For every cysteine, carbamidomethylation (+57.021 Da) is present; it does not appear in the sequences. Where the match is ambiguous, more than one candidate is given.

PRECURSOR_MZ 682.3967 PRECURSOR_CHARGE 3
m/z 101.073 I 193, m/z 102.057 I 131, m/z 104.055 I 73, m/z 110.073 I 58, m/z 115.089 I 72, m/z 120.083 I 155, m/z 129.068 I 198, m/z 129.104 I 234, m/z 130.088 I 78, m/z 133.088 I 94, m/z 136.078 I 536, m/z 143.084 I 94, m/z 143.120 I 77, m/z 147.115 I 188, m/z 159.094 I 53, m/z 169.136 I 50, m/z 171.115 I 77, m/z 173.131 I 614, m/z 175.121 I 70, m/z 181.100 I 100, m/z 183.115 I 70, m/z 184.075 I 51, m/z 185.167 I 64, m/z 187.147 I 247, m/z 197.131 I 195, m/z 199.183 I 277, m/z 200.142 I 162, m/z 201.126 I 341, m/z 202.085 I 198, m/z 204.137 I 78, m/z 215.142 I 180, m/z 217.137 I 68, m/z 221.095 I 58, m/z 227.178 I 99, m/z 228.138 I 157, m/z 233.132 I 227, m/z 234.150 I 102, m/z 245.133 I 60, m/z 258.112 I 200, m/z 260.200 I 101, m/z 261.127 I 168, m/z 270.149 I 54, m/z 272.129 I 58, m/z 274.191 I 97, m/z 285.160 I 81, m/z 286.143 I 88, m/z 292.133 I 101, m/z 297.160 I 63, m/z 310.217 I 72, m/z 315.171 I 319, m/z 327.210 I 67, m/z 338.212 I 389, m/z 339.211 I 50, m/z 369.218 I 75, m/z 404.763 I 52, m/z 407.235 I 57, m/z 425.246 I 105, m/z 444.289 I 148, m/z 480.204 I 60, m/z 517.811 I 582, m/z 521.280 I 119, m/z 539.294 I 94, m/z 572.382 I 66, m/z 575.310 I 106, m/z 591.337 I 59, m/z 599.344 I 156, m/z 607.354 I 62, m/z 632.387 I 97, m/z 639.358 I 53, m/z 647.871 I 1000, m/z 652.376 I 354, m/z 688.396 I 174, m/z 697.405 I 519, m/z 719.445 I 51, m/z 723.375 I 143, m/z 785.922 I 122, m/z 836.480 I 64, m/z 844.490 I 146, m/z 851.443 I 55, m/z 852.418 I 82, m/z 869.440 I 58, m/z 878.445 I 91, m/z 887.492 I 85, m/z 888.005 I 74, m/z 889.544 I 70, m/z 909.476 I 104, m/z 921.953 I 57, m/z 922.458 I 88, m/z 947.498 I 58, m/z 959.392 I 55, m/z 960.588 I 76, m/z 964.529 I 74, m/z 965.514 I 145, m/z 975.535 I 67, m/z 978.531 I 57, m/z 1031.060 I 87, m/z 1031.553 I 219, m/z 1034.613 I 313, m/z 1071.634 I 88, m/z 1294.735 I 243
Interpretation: [Gln->pyro-Glu]-QILSNIVPYPEHVKPISK (0.99)
Modified residues: cyclisation to pyroglutamate on the N-terminus
Elemental formula: C96H153N23O26
Error: +15.9 ppm
Share of listed intensity explained: 47%
Cleavages seen: 12 of 17
Protein: Phosphate-specific transport system accessory protein PhoU (phoU, A0A1D2LIX4)
Precursor neutral mass: 2044.168 Da
Ion assignments: Q immonium (101.07) | E immonium (102.06) | H immonium (110.07) | y1-H2O+ (129.10) | y1-NH3+ (130.09) | Y immonium (136.08) | y1+ (147.12) | a2+ (197.13) | y2+ (234.15) | internal-LSN-H2O (297.16) | a3+ (310.22) | internal-LSN (315.17) | internal-NIV (327.21) | b3+ (338.21) | y7++ (404.76) | b4-H2O+ (407.24) | b4+ (425.25) | y4+ (444.29) | y9++ (517.81) | b5-H2O+ (521.28) | b5+ (539.29) | y5+ (572.38) | internal-PEHVK (591.34) | y10++ (599.34) | y11-NH3++ (639.36) | y11++ (647.87) | b6+ (652.38) | y12-H2O++ (688.40) | y12++ (697.41) | y9+ (1034.61) | y11+ (1294.74)

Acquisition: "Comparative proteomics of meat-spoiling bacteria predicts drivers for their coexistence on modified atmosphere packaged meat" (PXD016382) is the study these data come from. Sample conditions: material: bacterial cells; medium: meat simulation medium; time: exponential growth phase. Peptides were generated by digestion with trypsin. Data were collected with HCD fragmentation on Q Exactive HF-X.